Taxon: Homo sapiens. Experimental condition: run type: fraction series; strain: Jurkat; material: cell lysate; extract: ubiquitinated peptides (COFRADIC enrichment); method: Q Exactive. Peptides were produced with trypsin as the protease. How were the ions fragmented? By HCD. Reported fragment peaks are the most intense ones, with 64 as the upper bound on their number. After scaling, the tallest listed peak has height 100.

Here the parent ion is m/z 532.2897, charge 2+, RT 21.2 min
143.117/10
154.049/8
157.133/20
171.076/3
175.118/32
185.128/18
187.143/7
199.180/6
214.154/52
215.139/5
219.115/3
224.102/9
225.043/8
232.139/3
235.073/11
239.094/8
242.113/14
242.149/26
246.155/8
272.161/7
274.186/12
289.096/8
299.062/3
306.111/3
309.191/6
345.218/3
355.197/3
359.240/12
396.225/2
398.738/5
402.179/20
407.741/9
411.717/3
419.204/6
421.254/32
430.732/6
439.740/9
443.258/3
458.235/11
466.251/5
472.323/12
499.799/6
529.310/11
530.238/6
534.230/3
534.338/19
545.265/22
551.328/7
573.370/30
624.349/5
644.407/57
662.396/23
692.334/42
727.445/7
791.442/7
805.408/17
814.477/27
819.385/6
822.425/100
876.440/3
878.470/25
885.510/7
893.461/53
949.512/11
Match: [Acetyl]-KAC[Carbamidomethyl]QIFVR, almost certain, 98%
Molecular formula: C47H78N14O12S; Error: +0.4 ppm; Share of listed intensity explained: 43%; Source protein: Heterogeneous nuclear ribonucleoprotein M (HNRNPM, P52272); Location: 651-658; Taxon: Homo sapiens
Fragment matches: 175.118 y1 | 274.186 y2 | 421.254 y3 | 534.338 y4 | 662.396 y5 | 822.425 y6 | 411.717 y6^2 | 893.461 y7 | 242.149 b2 | 402.179 b3 | 530.238 b4 | 876.440 y7-NH3 | 143.117 a1 | 214.154 a2 | 289.096 internal C[Carbamidomethyl]Q